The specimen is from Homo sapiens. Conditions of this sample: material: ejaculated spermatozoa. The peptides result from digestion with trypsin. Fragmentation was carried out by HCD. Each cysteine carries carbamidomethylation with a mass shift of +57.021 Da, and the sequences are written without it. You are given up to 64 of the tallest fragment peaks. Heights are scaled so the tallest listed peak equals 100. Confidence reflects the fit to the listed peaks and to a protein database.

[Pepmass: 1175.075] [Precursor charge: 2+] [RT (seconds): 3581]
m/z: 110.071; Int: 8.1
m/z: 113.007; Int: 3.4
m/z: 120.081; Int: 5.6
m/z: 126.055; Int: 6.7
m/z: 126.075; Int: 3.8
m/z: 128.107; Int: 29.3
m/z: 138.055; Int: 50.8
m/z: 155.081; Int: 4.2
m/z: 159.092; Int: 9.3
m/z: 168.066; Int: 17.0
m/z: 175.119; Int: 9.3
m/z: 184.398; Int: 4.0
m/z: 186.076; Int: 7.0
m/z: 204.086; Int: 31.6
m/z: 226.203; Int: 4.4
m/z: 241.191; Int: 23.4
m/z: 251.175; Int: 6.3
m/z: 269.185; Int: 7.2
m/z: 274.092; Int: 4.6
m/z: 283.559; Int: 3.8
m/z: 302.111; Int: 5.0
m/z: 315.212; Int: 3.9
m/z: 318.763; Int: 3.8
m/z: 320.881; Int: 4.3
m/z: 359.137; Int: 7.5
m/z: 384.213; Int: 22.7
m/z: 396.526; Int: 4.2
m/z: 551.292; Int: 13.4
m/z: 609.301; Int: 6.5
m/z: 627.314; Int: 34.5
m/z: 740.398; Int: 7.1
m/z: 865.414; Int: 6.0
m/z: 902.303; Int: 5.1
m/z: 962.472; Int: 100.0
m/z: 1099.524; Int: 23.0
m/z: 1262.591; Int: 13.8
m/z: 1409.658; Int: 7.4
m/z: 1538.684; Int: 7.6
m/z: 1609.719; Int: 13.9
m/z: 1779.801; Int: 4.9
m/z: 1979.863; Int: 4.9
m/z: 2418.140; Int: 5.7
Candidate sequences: {"(ac)-LIDWGLAEFYHPGQEYNVR": 0.99}
Modifications: acetylation on the N-terminus | Monoisotopic mass: 2348.1226 Da | Intensity explained: 68% | Backbone bonds with an ion: 12 of 18 | Neutral mass: 2348.135 Da
Marked peaks: 962.472 = y8 | 627.314 = b5 | 128.107 = a1 | 241.191 = a2 | 1099.524 = y9 | 384.213 = b3 | 1609.719 = y13 | 1262.591 = y10 | 551.292 = y4 | 175.119 = y1 | 159.092 = Imm-W | 110.071 = Imm-H | 1538.684 = y12 | 359.137 = int. DWG | 1409.658 = y11 | 269.185 = b2 | 740.398 = b6 | 609.301 = b5-H2O | 251.175 = b2-H2O | 865.414 = y7 | 120.081 = Imm-F | 302.111 = int. DW | 155.081 = int. PG